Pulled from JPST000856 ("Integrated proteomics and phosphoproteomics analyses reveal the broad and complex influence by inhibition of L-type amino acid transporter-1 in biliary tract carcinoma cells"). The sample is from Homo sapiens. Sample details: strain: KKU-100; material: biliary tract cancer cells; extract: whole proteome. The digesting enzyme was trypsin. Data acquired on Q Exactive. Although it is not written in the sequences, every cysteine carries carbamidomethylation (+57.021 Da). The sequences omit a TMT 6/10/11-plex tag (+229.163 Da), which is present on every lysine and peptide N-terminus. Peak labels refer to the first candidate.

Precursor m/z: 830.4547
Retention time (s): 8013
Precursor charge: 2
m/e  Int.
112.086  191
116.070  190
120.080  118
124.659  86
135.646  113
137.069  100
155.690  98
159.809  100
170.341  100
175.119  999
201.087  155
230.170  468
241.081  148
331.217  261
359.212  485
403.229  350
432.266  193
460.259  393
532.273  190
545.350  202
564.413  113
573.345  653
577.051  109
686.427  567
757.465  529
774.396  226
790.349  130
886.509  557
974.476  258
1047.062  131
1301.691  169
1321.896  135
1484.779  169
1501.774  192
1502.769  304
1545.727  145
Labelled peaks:
mz,ion
175.12,y1
403.23,y3
532.27,y4
774.40,y6
974.48,y8
1301.69,y11
359.21,b1
460.26,b2
573.35,b3
686.43,b4
757.47,b5
886.51,b6
331.22,a1
432.27,a2
545.35,a3
201.09,AE internal
112.09,Imm-R-NH3
230.17,tag ion
Assignment: ETLIAEIEELDR
Posterior probability: 99%
Lower-ranked matches: none found
Modified residues: only the fixed ones
Formula: C69[13C]4H123N16[15N]O26
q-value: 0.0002
Protein match: Thyroid receptor-interacting protein 11 (TRIP11, Q15643)
Species: Homo sapiens
Measured neutral mass: 1658.895 Da